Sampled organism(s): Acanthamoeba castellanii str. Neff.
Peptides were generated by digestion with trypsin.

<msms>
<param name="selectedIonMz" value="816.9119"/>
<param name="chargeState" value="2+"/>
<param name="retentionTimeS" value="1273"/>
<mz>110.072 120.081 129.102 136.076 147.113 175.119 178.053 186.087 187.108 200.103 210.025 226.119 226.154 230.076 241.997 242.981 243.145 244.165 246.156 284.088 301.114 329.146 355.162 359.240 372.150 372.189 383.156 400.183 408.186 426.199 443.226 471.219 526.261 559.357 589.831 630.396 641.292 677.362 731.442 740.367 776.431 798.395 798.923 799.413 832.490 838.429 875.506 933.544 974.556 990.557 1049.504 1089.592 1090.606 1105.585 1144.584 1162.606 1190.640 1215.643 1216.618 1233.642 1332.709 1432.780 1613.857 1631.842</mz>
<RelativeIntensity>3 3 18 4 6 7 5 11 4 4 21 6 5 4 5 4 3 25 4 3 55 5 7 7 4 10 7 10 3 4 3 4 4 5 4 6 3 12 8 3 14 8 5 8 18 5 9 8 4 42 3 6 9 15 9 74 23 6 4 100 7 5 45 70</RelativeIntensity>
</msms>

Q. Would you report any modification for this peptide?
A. Negative.

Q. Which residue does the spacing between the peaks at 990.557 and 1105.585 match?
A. Between the peaks lies a gap of 115.028, matching aspartate (D), for which the residue mass is 115.027.

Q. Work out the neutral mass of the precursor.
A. 1631.809 Da [(m/z − 1.00728) × 2].

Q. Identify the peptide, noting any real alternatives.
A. ANDVAGDGTTTATVLAR
Conf.: 99%

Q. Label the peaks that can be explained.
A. 175.12 = y1, 186.09 = b2, 230.08 = ND internal, 246.16 = y2, 284.09 = b3-NH3, 301.11 = b3, 329.15 = NDV internal, 359.24 = y3, 372.19 = a4, 383.16 = b4-NH3, 400.18 = b4, 443.23 = a5, 471.22 = b5, 559.36 = y5, 630.40 = y6, 731.44 = y7, 832.49 = y8, 933.54 = y9, 990.56 = y10, 1105.59 = y11, 1162.61 = y12, 1215.64 = y13-H2O, 1216.62 = y13-NH3, 1233.64 = y13, 1332.71 = y14
Apparently also in the isolation window: QANKTDVVVGTFQPK, 2+, precursor 816.44. Ions: 147.11 = y1, 200.10 = b2, 244.17 = y2, 677.36 = y6, 776.43 = y7, 1089.59 = y10, 1190.64 = y11, 1432.78 = y13